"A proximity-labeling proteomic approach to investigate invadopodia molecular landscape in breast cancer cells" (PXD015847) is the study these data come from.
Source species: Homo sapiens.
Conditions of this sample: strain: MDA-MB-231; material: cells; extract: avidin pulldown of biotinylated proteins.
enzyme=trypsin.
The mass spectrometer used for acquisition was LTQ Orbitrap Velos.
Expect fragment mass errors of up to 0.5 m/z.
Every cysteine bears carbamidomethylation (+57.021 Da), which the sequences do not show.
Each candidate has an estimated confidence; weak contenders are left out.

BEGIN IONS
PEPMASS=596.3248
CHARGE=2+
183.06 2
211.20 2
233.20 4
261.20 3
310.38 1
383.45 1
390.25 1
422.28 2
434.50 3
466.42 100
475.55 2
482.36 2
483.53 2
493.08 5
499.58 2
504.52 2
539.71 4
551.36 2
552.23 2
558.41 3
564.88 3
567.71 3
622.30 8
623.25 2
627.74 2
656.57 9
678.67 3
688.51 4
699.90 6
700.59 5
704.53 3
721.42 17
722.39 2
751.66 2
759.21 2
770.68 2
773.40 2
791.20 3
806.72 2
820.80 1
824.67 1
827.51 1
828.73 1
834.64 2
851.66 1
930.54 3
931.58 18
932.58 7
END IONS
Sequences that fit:
* LFPIVEAM(+15.99)QK: secure
PTMs: oxidation on M8 | Elemental formula: C55H90N12O15S | Calculated mass: 1190.6369 Da | Error: -1.6 ppm | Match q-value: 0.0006 | Source protein: Xyloside xylosyltransferase 1 (XXYLT1, Q8NBI6) | Residues: 181-190 | Order not fixed by the main ion series: L1-F2, E6-A7, M8-K10
Assigned peaks:
- 233.20: a2
- 261.20: b2
- 422.28: y3
- 466.42: y8 2+
- 622.30: y5
- 623.25: y5 iso1
- 721.42: y6
- 722.39: y6 iso1
- 834.64: y7
- 931.58: y8
- 932.58: y8 iso1